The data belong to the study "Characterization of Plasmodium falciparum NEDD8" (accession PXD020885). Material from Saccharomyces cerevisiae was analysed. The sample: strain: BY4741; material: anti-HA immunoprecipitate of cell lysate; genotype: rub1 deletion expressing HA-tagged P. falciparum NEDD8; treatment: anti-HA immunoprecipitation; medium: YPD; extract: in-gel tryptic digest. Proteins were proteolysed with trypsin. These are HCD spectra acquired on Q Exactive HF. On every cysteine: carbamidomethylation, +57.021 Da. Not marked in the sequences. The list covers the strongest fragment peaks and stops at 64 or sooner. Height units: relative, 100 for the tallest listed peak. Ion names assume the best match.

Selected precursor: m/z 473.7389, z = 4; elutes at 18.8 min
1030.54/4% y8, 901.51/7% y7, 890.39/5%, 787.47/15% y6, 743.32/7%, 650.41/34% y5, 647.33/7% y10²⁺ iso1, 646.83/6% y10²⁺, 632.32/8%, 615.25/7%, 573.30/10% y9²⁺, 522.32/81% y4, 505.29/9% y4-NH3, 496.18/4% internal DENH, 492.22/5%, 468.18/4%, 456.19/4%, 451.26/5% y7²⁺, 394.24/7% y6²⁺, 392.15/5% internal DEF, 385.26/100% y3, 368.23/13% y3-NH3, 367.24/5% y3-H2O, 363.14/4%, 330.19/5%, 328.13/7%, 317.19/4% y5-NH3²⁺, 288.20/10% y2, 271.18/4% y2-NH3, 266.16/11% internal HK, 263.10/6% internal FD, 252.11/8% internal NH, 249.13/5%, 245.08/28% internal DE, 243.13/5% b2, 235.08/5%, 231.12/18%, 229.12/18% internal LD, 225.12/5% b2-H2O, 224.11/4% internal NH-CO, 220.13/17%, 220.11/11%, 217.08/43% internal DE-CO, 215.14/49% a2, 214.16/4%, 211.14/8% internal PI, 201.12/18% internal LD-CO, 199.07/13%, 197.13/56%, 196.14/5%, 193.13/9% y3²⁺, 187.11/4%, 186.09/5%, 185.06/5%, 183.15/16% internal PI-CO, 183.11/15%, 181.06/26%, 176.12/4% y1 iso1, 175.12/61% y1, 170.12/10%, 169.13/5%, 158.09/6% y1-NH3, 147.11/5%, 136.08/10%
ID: EILDEFDENHKHPIR
Confidence: confident
Close rivals: n/a
PTMs: none; Elemental formula: C83H126N24O27; Theoretical neutral mass: 1890.9224 Da; Explained intensity: 69%; Bond coverage: 11 of 14; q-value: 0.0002; Source protein: Tryptophan synthase (TRP5, P00931); Taxon: Saccharomyces cerevisiae; Residues the ladder does not order: E1-I2, L3-E5